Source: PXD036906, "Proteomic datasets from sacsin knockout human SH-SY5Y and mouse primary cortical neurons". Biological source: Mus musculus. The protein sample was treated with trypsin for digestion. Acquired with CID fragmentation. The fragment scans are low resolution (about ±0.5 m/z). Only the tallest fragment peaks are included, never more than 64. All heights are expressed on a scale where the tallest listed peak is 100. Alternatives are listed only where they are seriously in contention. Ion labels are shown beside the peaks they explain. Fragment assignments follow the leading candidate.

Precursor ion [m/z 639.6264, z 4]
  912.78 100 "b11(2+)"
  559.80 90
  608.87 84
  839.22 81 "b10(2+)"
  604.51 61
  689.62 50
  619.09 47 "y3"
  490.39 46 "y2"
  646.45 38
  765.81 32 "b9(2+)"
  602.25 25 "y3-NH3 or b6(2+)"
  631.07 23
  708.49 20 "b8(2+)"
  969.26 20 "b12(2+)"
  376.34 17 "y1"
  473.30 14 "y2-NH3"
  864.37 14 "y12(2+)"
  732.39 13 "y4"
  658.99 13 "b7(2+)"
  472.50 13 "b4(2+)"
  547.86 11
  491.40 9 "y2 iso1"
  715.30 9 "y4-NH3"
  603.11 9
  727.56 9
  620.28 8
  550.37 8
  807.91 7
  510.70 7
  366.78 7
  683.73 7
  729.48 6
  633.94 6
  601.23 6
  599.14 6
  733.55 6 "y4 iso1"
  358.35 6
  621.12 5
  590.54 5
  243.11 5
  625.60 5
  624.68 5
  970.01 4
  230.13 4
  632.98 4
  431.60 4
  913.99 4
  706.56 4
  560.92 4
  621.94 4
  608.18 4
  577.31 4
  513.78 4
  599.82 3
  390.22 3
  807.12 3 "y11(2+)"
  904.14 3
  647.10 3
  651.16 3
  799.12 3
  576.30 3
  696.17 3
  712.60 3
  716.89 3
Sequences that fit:
1. [+229.1629]-LK[+229.1629]QDPYLVNFFLENK[+229.1629] (prob. 99%)
Modifications: a TMT 6/10/11-plex tag on the N-terminus, a TMT 6/10/11-plex tag on K2 and a TMT 6/10/11-plex tag on K15; Chemical formula: C113[13C]12H194N23[15N]3O30; Theoretical neutral mass: 2554.4768 Da; Precursor mass error: -0.1 ppm; Cleavages seen: 10 of 14; Precursor neutral mass: 2554.476 Da; Order not fixed by the main ion series: L1-Q3, P5-L7